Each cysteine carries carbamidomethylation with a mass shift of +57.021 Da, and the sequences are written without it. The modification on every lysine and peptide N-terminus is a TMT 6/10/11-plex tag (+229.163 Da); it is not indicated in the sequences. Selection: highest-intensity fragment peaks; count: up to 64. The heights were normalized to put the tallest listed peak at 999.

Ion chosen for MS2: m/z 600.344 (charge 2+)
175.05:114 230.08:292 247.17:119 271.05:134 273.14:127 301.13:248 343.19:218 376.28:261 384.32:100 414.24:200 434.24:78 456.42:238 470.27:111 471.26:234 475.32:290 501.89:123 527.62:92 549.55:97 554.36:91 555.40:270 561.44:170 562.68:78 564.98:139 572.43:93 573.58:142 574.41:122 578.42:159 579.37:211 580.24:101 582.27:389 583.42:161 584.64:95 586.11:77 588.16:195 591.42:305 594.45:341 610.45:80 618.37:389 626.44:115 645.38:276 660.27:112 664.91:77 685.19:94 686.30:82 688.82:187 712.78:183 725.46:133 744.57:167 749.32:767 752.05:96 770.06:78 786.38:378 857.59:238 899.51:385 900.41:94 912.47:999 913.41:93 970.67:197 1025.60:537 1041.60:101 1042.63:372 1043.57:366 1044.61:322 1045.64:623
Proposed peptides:
* ALGFMYIR (0.99)
Chemical formula: C54[13C]4H91N12[15N]O12S | Calculated monoisotopic mass: 1198.6735 Da | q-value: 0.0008 | Protein match: Pre-mRNA-splicing factor 38B (PRPF38B, Q5VTL8) | Protein positions: 159-166 | Taxon: Homo sapiens | Measured neutral mass: 1198.673 Da | Order not fixed by the main ion series: none
What each peak is:
175.05 114 y(1)
230.08 292 ?
247.17 119 ?
271.05 134 ?
273.14 127 a(1)
301.13 248 b(1)
343.19 218 ?
376.28 261 ?
384.32 100 ?
414.24 200 b(2)
434.24 78 y(3)-NH3
456.42 238 ?
470.27 111 ?
471.26 234 b(3)
475.32 290 ?
501.89 123 ?
527.62 92 ?
549.55 97 ?
554.36 91 ?
555.40 270 ?
561.44 170 ?
562.68 78 ?
564.98 139 ?
572.43 93 ?
573.58 142 ?
574.41 122 ?
578.42 159 ?
579.37 211 ?
580.24 101 ?
582.27 389 y(4)
583.42 161 y(4) M+1
584.64 95 ?
586.11 77 ?
588.16 195 ?
591.42 305 parent-H2O^2
594.45 341 ?
610.45 80 ?
618.37 389 b(4)
626.44 115 ?
645.38 276 ?
660.27 112 ?
664.91 77 ?
685.19 94 ?
686.30 82 ?
688.82 187 ?
712.78 183 ?
725.46 133 ?
744.57 167 ?
749.32 767 b(5)
752.05 96 ?
770.06 78 ?
786.38 378 y(6)
857.59 238 ?
899.51 385 y(7)
900.41 94 y(7) M+1
912.47 999 b(6)
913.41 93 b(6) M+1
970.67 197 ?
1025.60 537 b(7)
1041.60 101 ?
1042.63 372 ?
1043.57 366 ?
1044.61 322 ?
1045.64 623 ?

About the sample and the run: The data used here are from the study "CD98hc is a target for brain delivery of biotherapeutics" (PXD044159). Material from Homo sapiens was analysed. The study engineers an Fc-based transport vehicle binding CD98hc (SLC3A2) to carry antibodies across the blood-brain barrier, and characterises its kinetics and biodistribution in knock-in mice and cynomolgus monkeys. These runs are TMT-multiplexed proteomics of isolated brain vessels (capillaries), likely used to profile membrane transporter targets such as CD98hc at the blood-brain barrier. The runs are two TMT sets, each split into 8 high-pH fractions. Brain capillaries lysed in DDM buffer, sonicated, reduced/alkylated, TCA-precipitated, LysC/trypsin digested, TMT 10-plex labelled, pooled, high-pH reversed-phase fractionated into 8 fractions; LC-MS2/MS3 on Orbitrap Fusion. The proteins underwent trypsin digestion. The instrument was Orbitrap Fusion, and the fragmentation method was CID. MS2 resolution: low (0.5 m/z tolerance).